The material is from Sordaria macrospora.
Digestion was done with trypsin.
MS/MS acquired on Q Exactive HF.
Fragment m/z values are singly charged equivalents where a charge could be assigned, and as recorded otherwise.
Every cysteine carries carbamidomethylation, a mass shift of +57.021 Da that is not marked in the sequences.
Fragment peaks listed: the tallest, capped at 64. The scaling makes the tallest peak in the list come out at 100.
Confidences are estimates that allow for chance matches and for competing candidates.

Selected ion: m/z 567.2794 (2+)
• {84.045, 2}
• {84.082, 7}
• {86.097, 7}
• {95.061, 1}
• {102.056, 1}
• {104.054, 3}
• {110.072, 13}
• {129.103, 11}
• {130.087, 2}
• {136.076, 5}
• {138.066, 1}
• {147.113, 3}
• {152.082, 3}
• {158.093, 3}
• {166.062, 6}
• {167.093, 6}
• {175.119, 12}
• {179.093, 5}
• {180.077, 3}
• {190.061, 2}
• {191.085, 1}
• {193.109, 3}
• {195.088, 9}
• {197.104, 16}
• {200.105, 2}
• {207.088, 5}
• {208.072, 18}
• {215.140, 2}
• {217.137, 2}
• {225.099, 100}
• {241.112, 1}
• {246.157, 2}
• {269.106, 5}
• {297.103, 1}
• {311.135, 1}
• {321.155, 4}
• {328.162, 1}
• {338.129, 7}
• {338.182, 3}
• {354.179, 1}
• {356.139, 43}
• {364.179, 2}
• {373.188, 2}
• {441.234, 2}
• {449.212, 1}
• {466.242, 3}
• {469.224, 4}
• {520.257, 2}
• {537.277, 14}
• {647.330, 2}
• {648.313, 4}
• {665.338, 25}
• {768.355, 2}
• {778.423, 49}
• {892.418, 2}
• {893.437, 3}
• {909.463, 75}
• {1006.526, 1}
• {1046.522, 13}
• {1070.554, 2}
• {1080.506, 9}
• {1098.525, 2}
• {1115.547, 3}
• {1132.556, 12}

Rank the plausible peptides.
SHMIQAQYR 0.99

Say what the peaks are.
175.12 (y(1)), 338.18 (y(2)), 466.24 (y(3)), 537.28 (y(4)), 665.34 (y(5)), 778.42 (y(6)), 909.46 (y(7)), 1046.52 (y(8)), 225.10 (b(2)), 356.14 (b(3)), 469.22 (b(4)), 158.09 (y(1)-17), 321.16 (y(2)-17), 449.21 (y(3)-17), 520.26 (y(4)-17), 648.31 (y(5)-17), 207.09 (b(2)-18), 338.13 (b(3)-18), 197.10 (a(2)), 200.11 (internal QA), 241.11 (internal HM-28), 269.11 (internal HM), 328.16 (internal QAQ), 373.19 (internal MIQ), 84.05 (Q-17 immonium), 86.10 (L/I immonium), 104.05 (M immonium), 110.07 (H immonium), 136.08 (Y immonium)

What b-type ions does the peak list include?
b2, b3 and b4.

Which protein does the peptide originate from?
SGT1 protein (SMACR_03192, A0A8S9A196), residues 76 to 84.

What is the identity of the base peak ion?
The signal at m/z 225.099 is annotated b(2): the first 2 residues (SH), charge 1+.

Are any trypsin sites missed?
No, none.